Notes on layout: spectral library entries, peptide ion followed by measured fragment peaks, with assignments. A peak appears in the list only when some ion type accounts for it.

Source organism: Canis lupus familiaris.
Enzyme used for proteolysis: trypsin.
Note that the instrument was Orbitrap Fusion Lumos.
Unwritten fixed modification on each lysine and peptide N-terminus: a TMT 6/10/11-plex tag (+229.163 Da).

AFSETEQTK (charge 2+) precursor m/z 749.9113
230.171 100 tag ion
273.213 21 a1
301.208 46 b1
376.276 30 y1
420.282 13 a2
448.276 19 b2
459.314 3 y2-18
477.324 17 y2
507.315 5 a3
535.309 9 b3
588.356 5 y3-17
605.383 15 y3
636.356 8 a4
664.350 14 b4
734.427 7 y4
747.392 3 b5-18
765.400 9 b5
835.472 11 y5
866.451 3 a6
894.441 13 b6
964.518 6 y6
1022.498 10 b7
1051.548 10 y7
1198.609 6 y8
Assignment confidence: firm, 99%

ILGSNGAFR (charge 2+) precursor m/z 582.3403
112.087 5 immonium R-17
120.081 26 immonium F
158.092 11 y1-17
175.119 74 y1
230.170 100 tag ion
305.161 16 y2-17
315.259 23 a1
343.254 35 b1
450.247 6 y4
456.338 12 b2
513.358 8 b3
547.261 9 y5-17
600.392 9 b4
708.343 32 y7
714.433 9 b5
771.458 29 b6
804.402 6 y8-17
814.499 16 a7
821.427 56 y8
842.495 31 b7
Assignment confidence: firm, 99%

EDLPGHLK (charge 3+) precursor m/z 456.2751
110.071 56 immonium H
223.156 6 int. HL-28
230.170 37 tag ion
251.150 8 int. HL
313.713 19 y3^2
331.217 4 a1
359.213 10 b1
376.276 67 y1
390.750 12 y5^2
474.240 100 b2
489.360 79 y2
559.329 9 a3
587.325 52 b3
626.418 5 y3
683.443 10 y4
684.377 12 b4
713.406 6 a5
741.400 59 b5
780.492 4 y5
Assignment confidence: firm, 99%